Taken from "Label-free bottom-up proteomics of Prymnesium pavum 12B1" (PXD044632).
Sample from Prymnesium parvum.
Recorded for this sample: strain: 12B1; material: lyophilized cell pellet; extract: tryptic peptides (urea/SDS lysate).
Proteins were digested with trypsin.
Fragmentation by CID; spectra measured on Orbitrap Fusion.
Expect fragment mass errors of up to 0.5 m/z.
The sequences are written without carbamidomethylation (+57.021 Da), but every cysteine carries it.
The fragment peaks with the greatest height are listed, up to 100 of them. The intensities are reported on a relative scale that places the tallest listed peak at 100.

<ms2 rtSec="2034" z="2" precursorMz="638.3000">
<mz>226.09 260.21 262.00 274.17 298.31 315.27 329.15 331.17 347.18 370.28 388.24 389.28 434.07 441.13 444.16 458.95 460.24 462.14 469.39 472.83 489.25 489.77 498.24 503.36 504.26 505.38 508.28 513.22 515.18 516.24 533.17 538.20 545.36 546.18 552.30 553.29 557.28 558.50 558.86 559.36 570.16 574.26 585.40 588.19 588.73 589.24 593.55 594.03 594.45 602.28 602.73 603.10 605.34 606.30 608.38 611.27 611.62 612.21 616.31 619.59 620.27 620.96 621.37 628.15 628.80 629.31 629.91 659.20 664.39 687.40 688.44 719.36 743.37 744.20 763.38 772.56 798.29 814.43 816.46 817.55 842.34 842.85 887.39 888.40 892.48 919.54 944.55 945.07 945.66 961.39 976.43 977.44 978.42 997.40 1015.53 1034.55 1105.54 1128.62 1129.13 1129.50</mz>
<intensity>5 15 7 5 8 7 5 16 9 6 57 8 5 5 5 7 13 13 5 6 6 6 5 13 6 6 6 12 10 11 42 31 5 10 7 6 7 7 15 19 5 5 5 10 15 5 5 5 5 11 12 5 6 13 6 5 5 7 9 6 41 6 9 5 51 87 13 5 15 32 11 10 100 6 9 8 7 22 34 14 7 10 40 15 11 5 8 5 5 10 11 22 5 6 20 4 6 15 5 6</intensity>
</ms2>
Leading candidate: VTNM[Oxidation]APGELGDR
Confidence in the match: secure
Molecular formula: C51H86N16O20S
Matched intensity: 39%
Assigned peaks:
743.37 y7
629.31 prec-H2O^2
533.17 b5
816.46 b8
687.40 b7
538.20 y10^2
814.43 y8
588.73 y11^2
817.55 b8 13C
460.24 y4
462.14 b4
688.44 b7 13C
516.24 b5-NH3
961.39 y9
515.18 b5-H2O
347.18 y3
798.29 b8-H2O
612.21 b6-H2O
315.27 b3
505.38 a5
744.20 y7 13C
444.16 b4-H2O
329.15 y3-H2O